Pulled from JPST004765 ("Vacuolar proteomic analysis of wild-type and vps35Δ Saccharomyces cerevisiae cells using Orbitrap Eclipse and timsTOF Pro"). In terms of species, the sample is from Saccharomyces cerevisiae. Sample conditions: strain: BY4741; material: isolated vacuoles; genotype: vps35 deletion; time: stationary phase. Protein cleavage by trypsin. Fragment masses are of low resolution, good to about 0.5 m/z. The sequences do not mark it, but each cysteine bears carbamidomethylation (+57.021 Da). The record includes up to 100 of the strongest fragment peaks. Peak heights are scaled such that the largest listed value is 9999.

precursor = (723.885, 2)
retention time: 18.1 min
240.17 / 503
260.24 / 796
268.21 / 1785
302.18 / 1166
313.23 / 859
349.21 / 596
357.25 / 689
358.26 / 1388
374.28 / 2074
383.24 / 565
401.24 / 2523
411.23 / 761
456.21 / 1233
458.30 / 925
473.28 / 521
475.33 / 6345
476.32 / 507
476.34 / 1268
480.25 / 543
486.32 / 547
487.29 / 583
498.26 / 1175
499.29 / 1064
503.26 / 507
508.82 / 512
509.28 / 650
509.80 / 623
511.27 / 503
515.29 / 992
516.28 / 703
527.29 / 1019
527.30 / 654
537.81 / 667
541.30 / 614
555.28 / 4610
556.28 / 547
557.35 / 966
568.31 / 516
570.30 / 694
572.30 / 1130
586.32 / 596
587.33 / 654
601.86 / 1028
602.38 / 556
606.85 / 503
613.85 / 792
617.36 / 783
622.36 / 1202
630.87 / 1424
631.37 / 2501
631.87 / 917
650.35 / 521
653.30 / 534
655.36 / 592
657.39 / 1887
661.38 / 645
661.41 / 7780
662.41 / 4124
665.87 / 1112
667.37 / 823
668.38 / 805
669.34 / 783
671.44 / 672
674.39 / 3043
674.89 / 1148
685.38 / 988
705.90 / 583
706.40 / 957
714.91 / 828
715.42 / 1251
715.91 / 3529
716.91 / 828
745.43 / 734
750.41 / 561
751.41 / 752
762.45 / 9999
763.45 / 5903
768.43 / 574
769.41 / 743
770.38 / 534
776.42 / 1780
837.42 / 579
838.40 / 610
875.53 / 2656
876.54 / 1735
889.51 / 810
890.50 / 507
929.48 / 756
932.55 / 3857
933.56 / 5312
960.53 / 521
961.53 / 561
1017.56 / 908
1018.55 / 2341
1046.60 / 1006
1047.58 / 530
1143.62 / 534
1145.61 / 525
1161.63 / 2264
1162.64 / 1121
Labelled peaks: y2 +LK at 260.24 | y3 +N at 374.28 | y4 +T at 475.33 | y5 +W at 661.41 | y6 +T at 762.45 | y7 +L at 875.53 | y8 +G at 932.55 | y9 +N at 1046.60 | y10 +D at 1161.63 | y11(2+) +V at 630.87 | y12(2+) +S at 674.39 | b4 at 401.24 | b5 +N at 515.29 | b6 +G at 572.30 | b7 +L at 685.38 | y3-17 at 357.25 | y4-17 at 458.30 | y6-17 at 745.43 | y10-18 at 1143.62 | b3-18 at 268.21 | b4-18 at 383.24 | b5-17 at 498.26 | b6-17 at 555.28 | b7-18 at 667.37 | b8-18 at 768.43 | b8-17 at 769.41 | a5 at 487.29 | a7 at 657.39 | precursor-18(2+) at 714.91 | y4 13C at 476.32 | b6-17 13C at 556.28 | y5 13C at 662.41 | y6 13C at 763.45 | y7 13C at 876.54 | y9 13C at 1047.58 | y10 13C at 1162.64
Peptide: VSVDNGLTWTNLK
ID confidence: 0.99
Mods: none
Precursor neutral mass: 1445.755 Da
Order not shown by the fragments: L12-K13